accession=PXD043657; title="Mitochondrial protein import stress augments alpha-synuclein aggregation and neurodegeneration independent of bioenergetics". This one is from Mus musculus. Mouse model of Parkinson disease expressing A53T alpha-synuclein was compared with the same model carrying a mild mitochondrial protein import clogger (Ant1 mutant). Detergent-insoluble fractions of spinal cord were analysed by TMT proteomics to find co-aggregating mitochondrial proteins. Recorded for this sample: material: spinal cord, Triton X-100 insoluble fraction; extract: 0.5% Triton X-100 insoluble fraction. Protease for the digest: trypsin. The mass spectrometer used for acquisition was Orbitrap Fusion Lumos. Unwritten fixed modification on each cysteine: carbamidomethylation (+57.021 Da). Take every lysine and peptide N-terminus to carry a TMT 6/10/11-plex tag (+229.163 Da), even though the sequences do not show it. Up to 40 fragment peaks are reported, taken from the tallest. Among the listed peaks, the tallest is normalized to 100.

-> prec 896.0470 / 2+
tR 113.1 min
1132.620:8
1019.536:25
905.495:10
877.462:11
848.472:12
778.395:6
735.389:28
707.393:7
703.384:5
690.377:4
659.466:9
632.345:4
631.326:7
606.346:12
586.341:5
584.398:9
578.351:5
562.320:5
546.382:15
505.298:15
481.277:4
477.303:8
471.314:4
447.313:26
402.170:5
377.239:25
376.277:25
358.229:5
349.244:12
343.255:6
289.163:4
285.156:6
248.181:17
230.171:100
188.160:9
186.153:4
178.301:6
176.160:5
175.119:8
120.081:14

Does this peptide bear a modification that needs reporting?
No modification to report.

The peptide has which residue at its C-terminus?
K, lysine.

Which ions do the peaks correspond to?
120.081 Imm-F, 230.171 cleaved tag, 285.156 int(LGN), 349.244 a1, 376.277 y1, 377.239 b1, 447.313 y2, 477.303 a2, 505.298 b2, 546.382 y3, 578.351 a3, 606.346 b3, 659.466 y4, 707.393 a4, 735.389 b4, 848.472 b5, 905.495 b6, 1019.536 b7, 1132.620 b8

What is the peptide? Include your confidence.
FQTELGNLLVAK
ID confidence: very high, 99%